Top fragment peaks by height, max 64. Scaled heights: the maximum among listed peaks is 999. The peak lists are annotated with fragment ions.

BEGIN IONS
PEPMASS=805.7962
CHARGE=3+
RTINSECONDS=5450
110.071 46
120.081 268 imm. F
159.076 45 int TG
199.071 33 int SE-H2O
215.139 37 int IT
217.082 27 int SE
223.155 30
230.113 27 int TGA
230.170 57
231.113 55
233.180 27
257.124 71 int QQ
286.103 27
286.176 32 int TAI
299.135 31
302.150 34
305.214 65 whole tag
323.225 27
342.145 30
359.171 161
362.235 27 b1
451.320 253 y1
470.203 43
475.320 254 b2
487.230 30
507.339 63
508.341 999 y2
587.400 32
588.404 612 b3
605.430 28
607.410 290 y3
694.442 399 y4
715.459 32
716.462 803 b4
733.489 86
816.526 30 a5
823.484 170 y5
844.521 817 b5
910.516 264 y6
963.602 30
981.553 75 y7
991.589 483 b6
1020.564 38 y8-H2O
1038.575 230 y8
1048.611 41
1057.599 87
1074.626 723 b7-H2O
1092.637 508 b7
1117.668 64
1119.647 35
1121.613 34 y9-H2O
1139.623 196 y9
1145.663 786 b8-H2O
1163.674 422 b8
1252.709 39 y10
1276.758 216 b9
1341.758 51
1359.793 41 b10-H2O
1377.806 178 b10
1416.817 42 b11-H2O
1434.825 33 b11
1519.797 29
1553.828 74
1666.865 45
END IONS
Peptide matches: {"(tmtpro)-GLIQQFTAITGASESVGK(tmtpro)": "99%"}
PTMs: a TMTpro tag on the N-terminus and a TMTpro tag on K18 | Chemical formula: C95[13C]14H181N23[15N]4O33

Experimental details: Sample species: Rattus norvegicus. Conditions of this sample: material: hippocampus; time: young adult (8 weeks old at start); tmt mix: ethanol gavage and water gavage rats; fraction: 18. Digestion was done with trypsin. Acquired on Q Exactive HF.